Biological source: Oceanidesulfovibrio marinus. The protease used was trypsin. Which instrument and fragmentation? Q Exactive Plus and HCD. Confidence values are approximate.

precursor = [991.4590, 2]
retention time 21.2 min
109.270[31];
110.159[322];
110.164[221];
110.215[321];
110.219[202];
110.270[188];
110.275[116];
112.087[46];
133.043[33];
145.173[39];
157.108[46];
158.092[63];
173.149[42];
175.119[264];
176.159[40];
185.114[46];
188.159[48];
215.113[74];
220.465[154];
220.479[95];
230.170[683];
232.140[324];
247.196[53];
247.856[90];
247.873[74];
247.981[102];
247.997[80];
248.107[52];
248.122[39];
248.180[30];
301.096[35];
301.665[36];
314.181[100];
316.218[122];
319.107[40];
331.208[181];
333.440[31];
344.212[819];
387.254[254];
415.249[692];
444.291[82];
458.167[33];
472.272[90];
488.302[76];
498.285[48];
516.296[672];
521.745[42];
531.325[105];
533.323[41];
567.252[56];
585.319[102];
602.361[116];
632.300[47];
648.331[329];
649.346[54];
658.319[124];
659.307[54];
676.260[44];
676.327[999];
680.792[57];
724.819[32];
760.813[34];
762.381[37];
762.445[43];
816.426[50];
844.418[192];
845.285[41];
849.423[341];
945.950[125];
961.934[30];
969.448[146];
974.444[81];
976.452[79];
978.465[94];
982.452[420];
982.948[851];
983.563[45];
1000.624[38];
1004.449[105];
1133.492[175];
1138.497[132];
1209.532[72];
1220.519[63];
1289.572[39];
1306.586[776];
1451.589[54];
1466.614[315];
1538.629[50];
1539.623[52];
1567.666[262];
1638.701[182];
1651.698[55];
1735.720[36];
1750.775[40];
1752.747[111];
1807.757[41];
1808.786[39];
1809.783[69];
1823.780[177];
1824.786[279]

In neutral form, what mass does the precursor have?
Subtract 1.00728 from the m/z and multiply the result by 2: 1980.903 Da.

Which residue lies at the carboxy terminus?
R, that is, arginine.

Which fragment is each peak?
* 112.087 = Imm-R-NH3
* 133.043 = Imm-C(cam)
* 157.108 = y1-H2O
* 158.092 = y1-NH3
* 175.119 = y1
* 215.113 = y2-NH3
* 230.170 = intact tag
* 232.140 = y2
* 301.096 = internal SC(+57.02)A-H2O
* 314.181 = y3-NH3
* 316.218 = a1
* 319.107 = internal SC(+57.02)A
* 331.208 = y3
* 344.212 = b1
* 387.254 = a2
* 415.249 = b2
* 444.291 = y4
* 458.167 = internal PAC(+57.02)E
* 488.302 = a3
* 498.285 = b3-H2O
* 516.296 = b3
* 531.325 = y5
* 602.361 = y6
* 648.331 = a4
* 658.319 = b4-H2O
* 659.307 = b4-NH3
* 676.327 = b4
* 816.426 = a6
* 844.418 = b6
* 849.423 = y8
* 976.452 = a7
* 978.465 = y9
* 982.452 = precursor-H2O^2
* 982.948 = precursor-NH3^2
* 1004.449 = b7
* 1133.492 = b8
* 1138.497 = y10
* 1209.532 = y11
* 1220.519 = b9
* 1306.586 = y12
* 1451.589 = b11
* 1466.614 = y13
* 1538.629 = b12
* 1539.623 = b12+i
* 1567.666 = y14
* 1638.701 = y15
* 1651.698 = b13
* 1750.775 = b14

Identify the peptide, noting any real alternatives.
(+229.16)-NATC(+57.02)PAC(+57.02)ESC(+57.02)ASLVGR
ID confidence: very high, 99%

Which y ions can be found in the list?
y1, y2, y3, y4, y5, y6, y8, y9, y10, y11, y12, y13, y14 and y15.

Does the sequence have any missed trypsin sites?
Count: 0.

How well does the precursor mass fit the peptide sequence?
The calculated m/z comes out at 991.4582, for an error of +0.8 ppm.